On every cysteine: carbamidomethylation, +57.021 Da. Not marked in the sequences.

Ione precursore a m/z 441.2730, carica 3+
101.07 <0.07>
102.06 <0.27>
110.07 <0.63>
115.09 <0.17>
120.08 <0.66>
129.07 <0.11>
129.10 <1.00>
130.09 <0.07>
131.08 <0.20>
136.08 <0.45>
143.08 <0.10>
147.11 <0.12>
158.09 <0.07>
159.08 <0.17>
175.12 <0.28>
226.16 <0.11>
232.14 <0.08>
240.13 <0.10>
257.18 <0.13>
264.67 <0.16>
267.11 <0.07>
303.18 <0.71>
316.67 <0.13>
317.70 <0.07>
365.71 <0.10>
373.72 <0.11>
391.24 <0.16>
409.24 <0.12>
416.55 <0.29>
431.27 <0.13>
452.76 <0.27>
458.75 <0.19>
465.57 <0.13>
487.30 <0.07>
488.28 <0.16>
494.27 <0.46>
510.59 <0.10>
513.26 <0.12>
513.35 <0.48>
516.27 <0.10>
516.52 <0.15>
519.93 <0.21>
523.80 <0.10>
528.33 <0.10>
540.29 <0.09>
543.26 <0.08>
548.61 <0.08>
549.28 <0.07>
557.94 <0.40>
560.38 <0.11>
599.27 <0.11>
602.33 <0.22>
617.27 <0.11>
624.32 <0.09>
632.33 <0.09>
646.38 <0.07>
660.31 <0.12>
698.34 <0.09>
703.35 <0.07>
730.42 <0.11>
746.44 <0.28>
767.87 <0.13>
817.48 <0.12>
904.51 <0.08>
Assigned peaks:
147.11,y1 +K
513.35,y4 +PLR
257.18,y4^2
129.10,b2^2 +KK
130.09,y1-17
102.06,E immonium
120.08,F immonium
136.08,Y immonium
Candidate sequences:
1. KKELYFPLRK, probability 75%
Observed mass: 1320.797 Da

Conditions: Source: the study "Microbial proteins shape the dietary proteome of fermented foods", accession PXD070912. Bead-beating lysis in 5% SDS, S-Trap digestion with trypsin, 1 µg peptides on 75 cm PepMap C18 nanoLC, 140 min gradient, Orbitrap Exploris 480 DDA top-15. Conditions of this sample: material: tempeh; extract: SDS lysate, S-Trap tryptic peptides. Digestion was done with trypsin. Spectra from Orbitrap Exploris 480, fragmentation method HCD.